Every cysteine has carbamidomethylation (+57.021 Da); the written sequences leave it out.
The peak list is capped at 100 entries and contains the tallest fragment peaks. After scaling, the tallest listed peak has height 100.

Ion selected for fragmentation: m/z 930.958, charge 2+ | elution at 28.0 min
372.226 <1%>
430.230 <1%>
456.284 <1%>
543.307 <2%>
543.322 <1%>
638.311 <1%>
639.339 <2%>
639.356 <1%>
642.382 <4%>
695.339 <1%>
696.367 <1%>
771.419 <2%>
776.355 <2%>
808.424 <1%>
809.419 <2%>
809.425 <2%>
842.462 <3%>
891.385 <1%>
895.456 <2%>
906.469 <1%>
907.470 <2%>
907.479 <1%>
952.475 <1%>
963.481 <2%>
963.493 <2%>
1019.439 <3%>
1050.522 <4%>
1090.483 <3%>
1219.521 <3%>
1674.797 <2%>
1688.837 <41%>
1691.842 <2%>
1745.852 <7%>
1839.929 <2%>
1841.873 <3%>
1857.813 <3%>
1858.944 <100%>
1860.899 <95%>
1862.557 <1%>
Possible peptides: {"SVKDLVEAGADNTDNANK": 0.90}
Mods: none
Elemental formula: C75H125N23O32
Monoisotopic mass: 1859.8861 Da
Share of listed intensity explained: 38%
Bond coverage: 7 of 17
Organism: Chryseobacterium nematophagum
Assigned peaks:
m/z 776.36: y7
m/z 891.39: y8
m/z 1019.44: y10
m/z 1090.48: y11
m/z 1219.52: y12
m/z 1674.80: y16
m/z 430.23: b4
m/z 642.38: b6
m/z 771.42: b7
m/z 842.46: b8
m/z 1860.90: p

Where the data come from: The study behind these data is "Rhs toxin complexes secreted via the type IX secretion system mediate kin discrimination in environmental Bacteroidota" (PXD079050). Sample from Chryseobacterium nematophagum. Recorded for this sample: material: culture supernatant (secreted proteins); time: overnight culture; extract: TCA precipitation. The proteins underwent trypsin digestion. Spectra were acquired on timsTOF HT.